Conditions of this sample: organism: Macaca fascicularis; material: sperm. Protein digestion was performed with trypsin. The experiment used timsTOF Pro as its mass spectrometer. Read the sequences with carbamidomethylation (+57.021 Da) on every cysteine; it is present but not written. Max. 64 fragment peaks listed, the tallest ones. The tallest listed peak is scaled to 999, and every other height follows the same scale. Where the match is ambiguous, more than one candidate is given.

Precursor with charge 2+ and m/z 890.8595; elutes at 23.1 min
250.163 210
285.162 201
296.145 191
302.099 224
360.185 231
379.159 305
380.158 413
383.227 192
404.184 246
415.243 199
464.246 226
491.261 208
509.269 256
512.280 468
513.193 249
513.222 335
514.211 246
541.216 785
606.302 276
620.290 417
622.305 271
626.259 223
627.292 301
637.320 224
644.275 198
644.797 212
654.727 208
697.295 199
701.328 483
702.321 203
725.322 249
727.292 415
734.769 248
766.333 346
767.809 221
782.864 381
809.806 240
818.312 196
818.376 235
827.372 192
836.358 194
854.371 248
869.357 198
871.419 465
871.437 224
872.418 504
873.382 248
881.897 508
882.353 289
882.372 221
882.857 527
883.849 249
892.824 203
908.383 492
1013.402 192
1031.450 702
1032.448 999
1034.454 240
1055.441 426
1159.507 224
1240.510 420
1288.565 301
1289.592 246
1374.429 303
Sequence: TACAHWSSNCCLWK (confidence 90%)
Mods: only the fixed ones; Elemental formula: C75H109N23O22S3; Monoisotopic mass: 1779.7280 Da; Precursor mass error: -13.2 ppm; Explained intensity: 17%; Cleavages seen: 4 of 13; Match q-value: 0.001; Neutral mass: 1779.704 Da; Order not fixed by the main ion series: T1-H5, S7-N9, C11-K14
Assigned peaks: a(5) = 513.222, b(5) = 541.216, y(4) = 606.302, b(6) = 727.292, y(5) = 766.333, prec-NH3(2+) = 882.353, prec-NH3(2+) 13C = 882.857, y(9) = 1240.510